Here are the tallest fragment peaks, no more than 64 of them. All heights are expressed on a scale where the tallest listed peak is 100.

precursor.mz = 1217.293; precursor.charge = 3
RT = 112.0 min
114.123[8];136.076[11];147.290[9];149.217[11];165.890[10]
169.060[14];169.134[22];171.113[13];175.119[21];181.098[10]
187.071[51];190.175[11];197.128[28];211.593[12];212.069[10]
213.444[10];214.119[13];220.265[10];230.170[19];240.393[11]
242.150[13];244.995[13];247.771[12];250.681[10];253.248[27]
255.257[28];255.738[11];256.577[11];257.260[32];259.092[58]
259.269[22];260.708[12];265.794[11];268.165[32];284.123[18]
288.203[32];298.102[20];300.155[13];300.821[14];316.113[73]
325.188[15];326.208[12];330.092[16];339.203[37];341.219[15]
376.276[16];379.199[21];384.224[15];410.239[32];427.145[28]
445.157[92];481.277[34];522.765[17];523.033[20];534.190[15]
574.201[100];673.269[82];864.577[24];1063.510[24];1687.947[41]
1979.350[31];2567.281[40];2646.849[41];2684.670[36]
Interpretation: (ac)-SGEEEVVAAVEPVAAAAVIPGEPM(ox)DIM(ox)TALQLVLR
Match confidence: weak
Other contenders: nothing close
Neutral mass: 3648.857 Da
Interpreted peaks: 169.060 -> b2-H2O, 175.119 -> y1, 187.071 -> b2, 214.119 -> AAA internal, 242.150 -> VAA internal, 250.681 -> y4 2+, 268.165 -> PVA internal, 284.123 -> PGE internal, 288.203 -> y2, 298.102 -> b3-H2O, 300.155 -> AVE internal, 316.113 -> b3, 339.203 -> PVAA internal, 341.219 -> QLV internal, 410.239 -> PVAAA internal, 427.145 -> b4-H2O, 445.157 -> b4, 481.277 -> PVAAAA internal, 574.201 -> b5, 673.269 -> b6

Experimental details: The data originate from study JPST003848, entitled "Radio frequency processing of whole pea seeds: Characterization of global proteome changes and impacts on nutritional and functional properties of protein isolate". The sample was taken from Lathyrus oleraceus subsp. oleraceus. Recorded for this sample: material: seed protein isolate. Proteins were digested with trypsin. Instrument of acquisition: Q Exactive.